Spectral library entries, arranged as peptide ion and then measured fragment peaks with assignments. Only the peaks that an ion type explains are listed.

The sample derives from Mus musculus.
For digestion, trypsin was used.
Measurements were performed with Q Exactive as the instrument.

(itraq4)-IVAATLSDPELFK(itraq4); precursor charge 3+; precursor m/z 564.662
102.055 | 6 <immonium E>
120.081 | 34 <immonium F>
145.108 | 28 <intact tag>
185.092 | 7 <internal-DP-CO>
199.108 | 24 <internal-PE-CO>
201.123 | 5 <internal-LS>
213.087 | 7 <internal-DP>
215.139 | 6 <internal-TL>
227.103 | 38 <internal-PE>
230.198 | 9 <a1+>
258.193 | 20 <b1+>
291.215 | 100 <y1+>
340.186 | 8 <internal-PEL>
342.129 | 7 <internal-DPE>
357.262 | 18 <b2+>
389.235 | 19 <y5++>
428.299 | 47 <b3+>
438.283 | 80 <y2+>
499.336 | 48 <b4+>
551.368 | 53 <y3+>
582.374 | 60 <b5-H2O+>
600.385 | 29 <b5+>
662.401 | 10 <y4-H2O+>
680.410 | 24 <y4+>
695.458 | 7 <b6-H2O+>
777.464 | 45 <y5+>
897.513 | 6 <b8-H2O+>
915.529 | 12 <b8+>
Posterior probability: 0.90